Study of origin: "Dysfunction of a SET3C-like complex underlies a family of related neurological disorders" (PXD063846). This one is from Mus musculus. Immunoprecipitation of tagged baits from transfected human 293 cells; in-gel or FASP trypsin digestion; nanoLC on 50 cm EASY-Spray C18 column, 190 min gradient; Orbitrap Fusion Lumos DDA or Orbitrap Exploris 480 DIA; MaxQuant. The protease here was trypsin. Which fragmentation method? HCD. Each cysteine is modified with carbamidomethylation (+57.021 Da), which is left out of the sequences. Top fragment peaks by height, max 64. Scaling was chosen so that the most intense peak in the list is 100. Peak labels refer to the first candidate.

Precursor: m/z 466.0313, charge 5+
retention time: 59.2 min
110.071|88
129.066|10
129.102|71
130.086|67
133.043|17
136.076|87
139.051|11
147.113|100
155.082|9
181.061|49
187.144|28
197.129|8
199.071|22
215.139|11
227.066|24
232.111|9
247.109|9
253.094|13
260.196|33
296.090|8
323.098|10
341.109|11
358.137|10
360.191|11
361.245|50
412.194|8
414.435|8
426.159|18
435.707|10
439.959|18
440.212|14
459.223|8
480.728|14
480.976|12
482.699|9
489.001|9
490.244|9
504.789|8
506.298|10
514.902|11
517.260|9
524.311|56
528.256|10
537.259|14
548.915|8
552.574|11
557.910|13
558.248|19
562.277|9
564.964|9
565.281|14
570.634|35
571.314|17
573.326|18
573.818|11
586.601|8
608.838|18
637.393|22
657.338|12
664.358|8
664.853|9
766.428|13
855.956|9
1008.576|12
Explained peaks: y1 +K = 147.113; y2 +I = 260.196; y3 +T = 361.245; y4 +Y = 524.311; y5 +I = 637.393; y6 +E = 766.428; y8 +NK = 1008.576; y8^2 = 504.789; y9^2 +H = 573.326; y10^2 +A = 608.838; y14^3 = 570.634; b3 +QDN = 358.137; y1-H2O = 129.102; y1-NH3 = 130.086; y4-H2O = 506.298; y11-NH3^2 = 664.358; b2-NH3 = 227.066; b3-NH3 = 341.109; b7-H2O^2 = 426.159; b8-H2O^2 = 482.699; TI-CO internal = 187.144; TI-H2O internal = 197.129; TI internal = 215.139; HD internal = 253.094; imm H = 110.071; imm C(cam) = 133.043; imm Y = 136.076
Candidate sequences:
- QDNCVHDLQAHNKEIYTIK	confident
Modifications: only the fixed ones | Molecular formula: C99H156N30O33S | Monoisotopic mass: 2325.1172 Da | Precursor mass error: +1.3 ppm | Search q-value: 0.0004 | Protein's organism: Mus musculus | Precursor neutral mass: 2325.120 Da | Residues the ladder does not order: Q1-N3, C4-V5, H6-Q9, N12-K13